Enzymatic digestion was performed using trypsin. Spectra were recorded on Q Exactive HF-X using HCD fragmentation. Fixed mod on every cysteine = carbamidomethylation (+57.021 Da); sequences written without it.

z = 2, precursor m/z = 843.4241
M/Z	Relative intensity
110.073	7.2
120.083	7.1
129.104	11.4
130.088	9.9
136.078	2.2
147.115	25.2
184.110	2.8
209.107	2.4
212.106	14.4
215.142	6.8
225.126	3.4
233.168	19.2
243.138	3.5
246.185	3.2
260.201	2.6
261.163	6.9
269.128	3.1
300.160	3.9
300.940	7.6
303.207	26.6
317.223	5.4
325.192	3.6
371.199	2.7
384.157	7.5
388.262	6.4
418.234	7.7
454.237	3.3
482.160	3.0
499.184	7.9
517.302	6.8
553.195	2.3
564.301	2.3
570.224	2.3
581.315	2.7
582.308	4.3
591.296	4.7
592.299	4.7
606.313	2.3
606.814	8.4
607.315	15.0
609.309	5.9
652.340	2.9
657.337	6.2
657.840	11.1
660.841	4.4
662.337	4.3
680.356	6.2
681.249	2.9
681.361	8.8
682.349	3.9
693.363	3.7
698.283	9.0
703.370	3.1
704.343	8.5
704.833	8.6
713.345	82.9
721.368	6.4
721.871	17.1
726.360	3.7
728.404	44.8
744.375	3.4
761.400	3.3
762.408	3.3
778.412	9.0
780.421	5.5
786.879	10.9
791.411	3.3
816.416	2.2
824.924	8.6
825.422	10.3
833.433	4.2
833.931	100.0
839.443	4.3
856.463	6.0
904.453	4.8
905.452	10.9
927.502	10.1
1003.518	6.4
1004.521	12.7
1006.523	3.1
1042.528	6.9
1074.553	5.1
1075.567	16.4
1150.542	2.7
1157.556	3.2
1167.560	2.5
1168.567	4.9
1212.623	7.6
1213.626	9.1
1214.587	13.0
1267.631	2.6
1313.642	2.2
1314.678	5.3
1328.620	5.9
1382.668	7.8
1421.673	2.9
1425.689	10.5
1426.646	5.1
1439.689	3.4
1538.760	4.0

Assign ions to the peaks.
147.12 y1+, 260.20 y2+, 317.22 y3+, 388.26 y4+, 517.30 y5+, 728.40 y7+, 856.46 y8+, 927.50 y9+, 1042.53 y10+, 1157.56 y11+, 1214.59 y12+, 1328.62 y13+, 1425.69 y14+, 713.35 y14++, 786.88 y15++, 261.16 b2+, 1426.65 b14+, 129.10 y1-H2O+, 130.09 y1-NH3+, 839.44 y8-NH3+, 704.34 y14-H2O++, 704.83 y14-NH3++, 233.17 a2+, 269.13 internal-PNG, 371.20 internal-EAGL, 384.16 internal-PNGD, 499.18 internal-PNGDD, 570.22 internal-PNGDDA, 120.08 immonium F

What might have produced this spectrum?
{"IFPNGDDAQPNEAGLK": 0.99}

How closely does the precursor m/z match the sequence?
With a calculated m/z of 843.4101, the error comes to +16.6 ppm.

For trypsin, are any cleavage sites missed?
Missed sites: 0.

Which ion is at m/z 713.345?
The identity of the m/z 713.345 peak is y14++: the last 14 residues (PNGDDAQPNEAGLK), charge 2+.

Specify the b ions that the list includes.
b2 and b14.